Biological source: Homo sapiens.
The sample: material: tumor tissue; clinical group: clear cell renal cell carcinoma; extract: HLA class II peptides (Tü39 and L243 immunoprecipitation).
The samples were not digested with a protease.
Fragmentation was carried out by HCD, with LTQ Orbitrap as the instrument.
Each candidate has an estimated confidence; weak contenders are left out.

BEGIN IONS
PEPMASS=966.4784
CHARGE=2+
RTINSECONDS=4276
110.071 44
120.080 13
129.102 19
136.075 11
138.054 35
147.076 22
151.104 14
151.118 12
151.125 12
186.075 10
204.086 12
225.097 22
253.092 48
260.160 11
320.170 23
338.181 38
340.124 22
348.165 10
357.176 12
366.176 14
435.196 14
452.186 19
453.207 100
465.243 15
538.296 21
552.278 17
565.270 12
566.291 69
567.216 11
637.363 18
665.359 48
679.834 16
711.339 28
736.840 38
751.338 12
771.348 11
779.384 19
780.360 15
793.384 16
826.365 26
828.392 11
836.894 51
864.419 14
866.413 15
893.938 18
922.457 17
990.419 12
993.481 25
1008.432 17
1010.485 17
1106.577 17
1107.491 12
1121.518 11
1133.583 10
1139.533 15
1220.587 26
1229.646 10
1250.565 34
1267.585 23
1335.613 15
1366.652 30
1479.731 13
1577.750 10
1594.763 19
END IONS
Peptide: LSHDLVQEAIDHAQDLQ - 0.99
PTMs: none; Calculated mass: 1930.9385 Da; Bonds covered: 13 of 16; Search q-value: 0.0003; Observed mass: 1930.942 Da; Order taken from the database: L1-S2, A9-I10, A13-Q14
Identified fragments:
- 110.071: Imm-H
- 147.076: y1
- 225.097: SH internal
- 253.092: HD internal
- 260.160: y2
- 320.170: b3-H2O
- 338.181: b3
- 340.124: SHD internal
- 357.176: y3-H2O
- 366.176: HDL internal
- 435.196: b4-H2O
- 452.186: DHAQ internal
- 453.207: b4
- 465.243: HDLV internal
- 538.296: a5
- 566.291: b5
- 637.363: a6
- 665.359: b6
- 679.834: b12^2
- 711.339: y6
- 779.384: b14^2
- 826.365: y7
- 836.894: b15^2
- 866.413: y15^2
- 922.457: b8
- 1010.485: y9
- 1106.577: b10
- 1121.518: y10-H2O
- 1139.533: y10
- 1250.565: y11-NH3
- 1267.585: y11
- 1366.652: y12
- 1479.731: y13
- 1577.750: y14-NH3
- 1594.763: y14